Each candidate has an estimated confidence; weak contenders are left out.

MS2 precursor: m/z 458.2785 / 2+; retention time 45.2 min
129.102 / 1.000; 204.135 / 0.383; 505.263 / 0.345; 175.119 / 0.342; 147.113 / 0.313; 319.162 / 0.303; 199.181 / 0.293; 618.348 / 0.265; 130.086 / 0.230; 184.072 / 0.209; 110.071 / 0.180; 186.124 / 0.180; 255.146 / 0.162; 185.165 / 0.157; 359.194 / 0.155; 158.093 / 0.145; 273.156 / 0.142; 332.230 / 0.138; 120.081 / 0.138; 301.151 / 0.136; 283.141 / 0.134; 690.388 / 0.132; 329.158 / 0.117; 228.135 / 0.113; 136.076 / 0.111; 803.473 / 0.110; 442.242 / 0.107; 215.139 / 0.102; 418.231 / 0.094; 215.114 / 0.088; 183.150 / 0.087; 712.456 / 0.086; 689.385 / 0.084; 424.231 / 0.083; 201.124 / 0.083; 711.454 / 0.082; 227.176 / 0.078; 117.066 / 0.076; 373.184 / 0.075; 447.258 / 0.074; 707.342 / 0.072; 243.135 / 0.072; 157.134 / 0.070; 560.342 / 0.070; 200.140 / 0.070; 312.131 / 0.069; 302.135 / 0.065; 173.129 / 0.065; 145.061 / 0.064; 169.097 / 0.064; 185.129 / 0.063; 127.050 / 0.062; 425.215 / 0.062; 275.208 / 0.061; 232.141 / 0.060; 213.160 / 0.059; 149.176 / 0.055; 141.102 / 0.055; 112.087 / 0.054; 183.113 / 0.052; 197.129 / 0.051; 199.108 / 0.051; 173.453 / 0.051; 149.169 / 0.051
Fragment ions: y1-H2O = 129.102, y1-NH3 = 130.086, y1 = 147.113, a2 = 199.181, b2 = 227.176, y2 = 275.208, y3 = 332.230, y4 = 447.258, y5 = 560.342, y6 = 689.385
Top candidate: ILELDGKK (likely, 70%); or IIEIDGKK (long shot, 30%)
The sequence fits with Ile and with Leu.
Precursor neutral mass: 914.542 Da

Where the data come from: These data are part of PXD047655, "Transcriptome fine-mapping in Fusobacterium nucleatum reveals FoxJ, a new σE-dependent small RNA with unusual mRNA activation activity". The sample analysed here came from Fusobacterium nucleatum subsp. nucleatum ATCC 23726. Conditions of this sample: strain: ATCC 23726; material: cells; genome: NZ_CP028109.1. Cleaved with trypsin. MS/MS on Orbitrap Fusion, fragmentation by HCD.